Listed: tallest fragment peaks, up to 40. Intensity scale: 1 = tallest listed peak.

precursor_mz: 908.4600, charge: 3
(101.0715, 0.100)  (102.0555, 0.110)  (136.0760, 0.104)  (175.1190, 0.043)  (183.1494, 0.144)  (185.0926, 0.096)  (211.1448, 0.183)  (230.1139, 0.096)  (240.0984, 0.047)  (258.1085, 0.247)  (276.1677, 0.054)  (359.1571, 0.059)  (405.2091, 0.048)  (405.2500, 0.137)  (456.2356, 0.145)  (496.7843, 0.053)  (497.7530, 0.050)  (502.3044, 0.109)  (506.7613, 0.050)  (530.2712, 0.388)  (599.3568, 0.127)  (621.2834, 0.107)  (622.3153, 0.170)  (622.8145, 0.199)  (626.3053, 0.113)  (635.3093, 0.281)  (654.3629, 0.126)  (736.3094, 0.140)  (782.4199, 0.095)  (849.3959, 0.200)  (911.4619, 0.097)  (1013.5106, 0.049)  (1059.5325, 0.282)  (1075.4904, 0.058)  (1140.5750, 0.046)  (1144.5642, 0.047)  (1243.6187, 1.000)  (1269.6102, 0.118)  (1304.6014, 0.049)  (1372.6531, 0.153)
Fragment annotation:
175.1190 → y1
276.1677 → y2
405.2091 → y3
621.2834 → y5
736.3094 → y6
849.3959 → y7
1059.5325 → y9
530.2712 → y9(2+)
1243.6187 → y11
622.3153 → y11(2+)
1372.6531 → y12
211.1448 → b2
405.2500 → b4
502.3044 → b5
599.3568 → b6
183.1494 → a2
185.0926 → internal-PS
230.1139 → internal-TQ
240.0984 → internal-QE-H2O
258.1085 → internal-QE
359.1571 → internal-QET
101.0715 → imm(Q)
102.0555 → imm(E)
622.8145 → y11(2+) isotope
Proposed sequence: PLPPPPPPAQETQEPSPILDSEETR at M+1
P(correct): 90%
Competing matches: nothing close
Mods: none; Formula: C120H188N30O42; Monoisotopic mass: 2721.3497 Da; Intensity explained: 74%; Protein match: Drebrin (DBN1, Q16643); Location: 366-390; Neutral mass: 2722.358 Da (M+1 peak); Order not fixed by the main ion series: P1-L2, P7-Q13, P15-S16, P17-I18, S21-E22

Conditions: Organism of origin: Homo sapiens. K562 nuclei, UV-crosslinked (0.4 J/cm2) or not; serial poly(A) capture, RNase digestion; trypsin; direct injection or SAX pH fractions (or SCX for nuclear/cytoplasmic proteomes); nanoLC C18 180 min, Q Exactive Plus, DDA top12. Conditions of this sample: strain: K562; material: nuclear fraction; extract: total protein; method: nanoLC-MS/MS Q Exactive Plus, data-dependent. Ion dissociation was performed by HCD.